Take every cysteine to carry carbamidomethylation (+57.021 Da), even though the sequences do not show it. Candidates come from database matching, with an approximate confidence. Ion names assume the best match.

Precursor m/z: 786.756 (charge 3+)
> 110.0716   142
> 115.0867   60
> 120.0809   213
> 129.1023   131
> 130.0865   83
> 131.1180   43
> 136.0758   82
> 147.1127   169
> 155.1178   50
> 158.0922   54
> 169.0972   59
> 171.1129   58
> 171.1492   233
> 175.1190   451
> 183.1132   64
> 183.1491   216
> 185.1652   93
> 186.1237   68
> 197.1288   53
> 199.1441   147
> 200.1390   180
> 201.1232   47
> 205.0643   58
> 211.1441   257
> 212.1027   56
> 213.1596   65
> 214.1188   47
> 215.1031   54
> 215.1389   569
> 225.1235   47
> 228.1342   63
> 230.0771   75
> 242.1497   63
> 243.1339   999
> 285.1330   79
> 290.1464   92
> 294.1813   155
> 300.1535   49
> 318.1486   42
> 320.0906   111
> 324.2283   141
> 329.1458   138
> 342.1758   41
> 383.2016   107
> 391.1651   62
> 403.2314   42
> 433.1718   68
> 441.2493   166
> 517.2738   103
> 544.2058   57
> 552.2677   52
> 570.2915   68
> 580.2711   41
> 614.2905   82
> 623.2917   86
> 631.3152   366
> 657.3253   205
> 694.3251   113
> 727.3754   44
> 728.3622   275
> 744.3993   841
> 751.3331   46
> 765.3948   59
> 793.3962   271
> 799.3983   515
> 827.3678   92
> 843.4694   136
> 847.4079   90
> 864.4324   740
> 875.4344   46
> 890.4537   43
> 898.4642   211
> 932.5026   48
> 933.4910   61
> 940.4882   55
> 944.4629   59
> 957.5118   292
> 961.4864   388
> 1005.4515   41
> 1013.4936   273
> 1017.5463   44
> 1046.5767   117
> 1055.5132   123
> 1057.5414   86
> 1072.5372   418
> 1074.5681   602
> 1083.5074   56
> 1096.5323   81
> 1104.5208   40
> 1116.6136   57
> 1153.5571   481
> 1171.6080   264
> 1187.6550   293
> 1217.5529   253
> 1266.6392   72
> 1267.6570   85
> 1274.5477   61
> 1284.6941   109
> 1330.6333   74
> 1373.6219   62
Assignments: 175.1190 y1, 290.1464 y2, 403.2314 y3, 517.2738 y4, 631.3152 y5, 744.3993 y6, 843.4694 y7, 957.5118 y8, 1072.5372 y9, 1171.6080 y10, 1284.6941 y11, 242.1497 b2, 694.3251 b6, 793.3962 b7, 864.4324 b8, 961.4864 b9, 1074.5681 b10, 1187.6550 b11, 158.0922 y1-NH3, 614.2905 y5-NH3, 727.3754 y6-NH3, 940.4882 y8-NH3, 1055.5132 y9-NH3, 1267.6570 y11-NH3, 225.1235 b2-NH3, 847.4079 b8-NH3, 944.4629 b9-NH3, 1057.5414 b10-NH3, 933.4910 a9, 1046.5767 a10, 169.0972 AP internal, 171.1129 VA internal, 183.1491 PL-CO internal, 185.1652 LV-CO internal, 186.1237 NV-CO internal, 200.1390 IN-CO internal, 211.1441 PL internal, 213.1596 LV internal, 214.1188 NV internal, 215.1031 VD internal, 228.1342 IN internal, 230.0771 DN internal, 324.2283 PLL internal, 329.1458 VDN internal, 342.1758 INN internal, 441.2493 NVIN internal, 110.0716 H immonium
Top hit: LQSNHNVAPLLVDNVINNIDR
Probability correct: 99%
Modifications: none
Elemental formula: C101H168N32O33
Monoisotopic mass: 2357.2452 Da
Matched intensity: 54%
Bond coverage: 16 of 20
Neutral mass: 2357.246 Da

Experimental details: Organisms in this study: Spodoptera frugiperda and Trichoplusia ni. The proteins underwent trypsin digestion. Note that fragments of known charge are reported as if singly charged.